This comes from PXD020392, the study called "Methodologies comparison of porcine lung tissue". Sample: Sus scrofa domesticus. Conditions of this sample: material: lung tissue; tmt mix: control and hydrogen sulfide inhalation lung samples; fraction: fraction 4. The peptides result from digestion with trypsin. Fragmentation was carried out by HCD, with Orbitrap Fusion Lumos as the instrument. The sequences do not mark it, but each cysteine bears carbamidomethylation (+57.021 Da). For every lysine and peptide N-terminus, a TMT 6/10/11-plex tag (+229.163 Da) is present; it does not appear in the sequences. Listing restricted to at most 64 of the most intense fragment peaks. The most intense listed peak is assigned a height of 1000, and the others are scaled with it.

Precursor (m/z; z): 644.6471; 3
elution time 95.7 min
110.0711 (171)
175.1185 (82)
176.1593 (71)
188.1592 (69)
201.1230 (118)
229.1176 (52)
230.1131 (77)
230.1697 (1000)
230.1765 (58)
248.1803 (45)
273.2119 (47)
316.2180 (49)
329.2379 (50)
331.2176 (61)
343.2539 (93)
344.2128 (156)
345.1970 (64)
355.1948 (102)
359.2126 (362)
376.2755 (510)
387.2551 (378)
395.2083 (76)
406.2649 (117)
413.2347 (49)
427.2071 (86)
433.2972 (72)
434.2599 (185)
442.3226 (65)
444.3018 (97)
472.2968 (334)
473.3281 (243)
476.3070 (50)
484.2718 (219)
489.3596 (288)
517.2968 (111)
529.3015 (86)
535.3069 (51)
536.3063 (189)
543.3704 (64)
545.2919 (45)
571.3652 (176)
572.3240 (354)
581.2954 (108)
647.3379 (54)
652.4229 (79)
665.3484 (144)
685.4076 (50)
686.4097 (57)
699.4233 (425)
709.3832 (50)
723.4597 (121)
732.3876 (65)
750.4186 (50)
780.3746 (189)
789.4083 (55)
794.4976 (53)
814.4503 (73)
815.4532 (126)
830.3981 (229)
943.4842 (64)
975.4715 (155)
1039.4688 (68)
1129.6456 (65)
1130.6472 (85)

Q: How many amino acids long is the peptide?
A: 13 residues long.

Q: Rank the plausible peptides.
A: GFM(ox)TNGADIDECK, very strong

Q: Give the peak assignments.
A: 230.1697 (tag ion) | 376.2755 (y1) | 406.2649 (a2) | 434.2599 (b2) | 517.2968 (b3-CH4SO) | 536.3063 (y2) | 581.2954 (b3) | 647.3379 (y3-H2O) | 665.3484 (y3) | 732.3876 (b5-CH4SO) | 780.3746 (y4) | 789.4083 (b6-CH4SO) | 975.4715 (b8-CH4SO) | 1039.4688 (b8)